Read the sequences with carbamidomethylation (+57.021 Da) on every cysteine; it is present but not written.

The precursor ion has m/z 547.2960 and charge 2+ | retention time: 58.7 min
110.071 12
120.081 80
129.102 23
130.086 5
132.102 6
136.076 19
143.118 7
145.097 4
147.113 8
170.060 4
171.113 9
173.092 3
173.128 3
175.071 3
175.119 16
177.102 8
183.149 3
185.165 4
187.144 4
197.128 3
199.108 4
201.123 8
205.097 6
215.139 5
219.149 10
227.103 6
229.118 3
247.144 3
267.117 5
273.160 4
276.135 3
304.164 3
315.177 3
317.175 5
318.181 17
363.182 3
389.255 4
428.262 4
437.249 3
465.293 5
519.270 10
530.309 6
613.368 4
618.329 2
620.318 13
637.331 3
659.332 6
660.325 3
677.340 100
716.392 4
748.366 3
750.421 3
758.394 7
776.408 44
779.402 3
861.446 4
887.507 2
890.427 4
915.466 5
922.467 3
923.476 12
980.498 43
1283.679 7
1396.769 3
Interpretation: IGFVGTGVMGR (99%)
Elemental formula: C48H80N14O13S
Precursor mass error: +2.2 ppm
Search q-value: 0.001
Residues the ladder does not order: G7-V8, M9-G10
Identified fragments:
110.071 12 ?
120.081 80 Imm-F
129.102 23 ?
130.086 5 ?
132.102 6 ?
136.076 19 ?
143.118 7 a2
145.097 4 ?
147.113 8 ?
170.060 4 ?
171.113 9 b2
173.092 3 ?
173.128 3 ?
175.071 3 ?
175.119 16 y1
177.102 8 internal GF-CO
183.149 3 ?
185.165 4 ?
187.144 4 ?
197.128 3 ?
199.108 4 ?
201.123 8 ?
205.097 6 internal GF
215.139 5 ?
219.149 10 internal FV-CO
227.103 6 ?
229.118 3 ?
247.144 3 internal FV
267.117 5 ?
273.160 4 ?
276.135 3 ?
304.164 3 internal GFV
315.177 3 ?
317.175 5 ?
318.181 17 b3
363.182 3 y3
389.255 4 ?
428.262 4 ?
437.249 3 ?
465.293 5 ?
519.270 10 y5
530.309 6 ?
613.368 4 ?
618.329 2 ?
620.318 13 y6
637.331 3 ?
659.332 6 y7-H2O
660.325 3 ?
677.340 100 y7
716.392 4 ?
748.366 3 ?
750.421 3 ?
758.394 7 y8-H2O
776.408 44 y8
779.402 3 ?
861.446 4 ?
887.507 2 ?
890.427 4 ?
915.466 5 ?
922.467 3 ?
923.476 12 y9
980.498 43 y10
1283.679 7 ?
1396.769 3 ?

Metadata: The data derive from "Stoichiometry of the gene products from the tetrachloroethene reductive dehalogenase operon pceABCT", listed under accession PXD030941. Proteins were digested with trypsin. MS/MS acquired on Orbitrap Exploris 480.